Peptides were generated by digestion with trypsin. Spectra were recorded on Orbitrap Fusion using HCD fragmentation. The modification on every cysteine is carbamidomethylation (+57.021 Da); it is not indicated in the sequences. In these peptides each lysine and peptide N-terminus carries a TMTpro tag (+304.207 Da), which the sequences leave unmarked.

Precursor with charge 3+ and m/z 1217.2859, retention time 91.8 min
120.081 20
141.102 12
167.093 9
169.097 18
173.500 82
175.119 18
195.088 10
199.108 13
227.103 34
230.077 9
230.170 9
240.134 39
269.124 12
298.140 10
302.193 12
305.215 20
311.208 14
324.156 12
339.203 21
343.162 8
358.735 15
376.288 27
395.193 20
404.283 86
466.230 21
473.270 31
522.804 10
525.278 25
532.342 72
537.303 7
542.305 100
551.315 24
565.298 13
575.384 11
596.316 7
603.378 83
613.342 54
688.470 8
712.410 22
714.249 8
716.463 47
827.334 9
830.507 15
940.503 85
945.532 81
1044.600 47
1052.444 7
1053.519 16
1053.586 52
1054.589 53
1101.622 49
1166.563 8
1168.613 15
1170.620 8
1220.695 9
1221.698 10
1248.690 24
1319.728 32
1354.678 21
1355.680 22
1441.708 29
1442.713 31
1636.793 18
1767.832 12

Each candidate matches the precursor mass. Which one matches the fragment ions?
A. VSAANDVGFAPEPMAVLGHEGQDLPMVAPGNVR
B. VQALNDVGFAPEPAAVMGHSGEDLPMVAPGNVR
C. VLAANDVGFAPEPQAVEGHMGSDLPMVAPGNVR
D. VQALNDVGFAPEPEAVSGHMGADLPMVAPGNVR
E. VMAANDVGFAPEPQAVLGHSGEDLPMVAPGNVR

B - VQALNDVGFAPEPAAVMGHSGEDLPMVAPGNVR. The b and y ions that match come to 9 for A, 20 for B, 10 for C, 18 for D and 11 for E.

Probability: 99%
Fragment annotation:
y(5) 542.305
b(1) 404.283
y(9) 940.503
b(3) 603.378
b(6) 945.532
b(2) 532.342
y(6) 613.342
y(10) isotope 1054.589
y(10) 1053.586
b(8) 1101.622
b(7) 1044.600
b(4) 716.463
internal PAA 240.134
internal PE 227.103
b(10) 1319.728
y(14) isotope 1442.713
y(14) 1441.708
a(1) 376.288
y(5)-NH3 525.278
b(9) 1248.690
b(24)++ 1355.680
y(7) 712.410
y(13) 1354.678
internal PAAV 339.203
internal PEPAA 466.230
immonium F 120.081
internal APEP 395.193
tag ion 305.215
y(1) 175.119
internal AP 169.097
b(5) 830.507
y(11) 1168.613
internal PEPAAV 565.298
internal PE-CO 199.108
internal PEP 324.156
internal PGN 269.124
internal AP-CO 141.102
a(3) 575.384
a(9) isotope 1221.698
internal GH 195.088
internal APE 298.140
a(9) 1220.695
internal GH-CO 167.093
internal ND 230.077
a(4) 688.470
internal LND 343.162
y(6)-NH3 596.316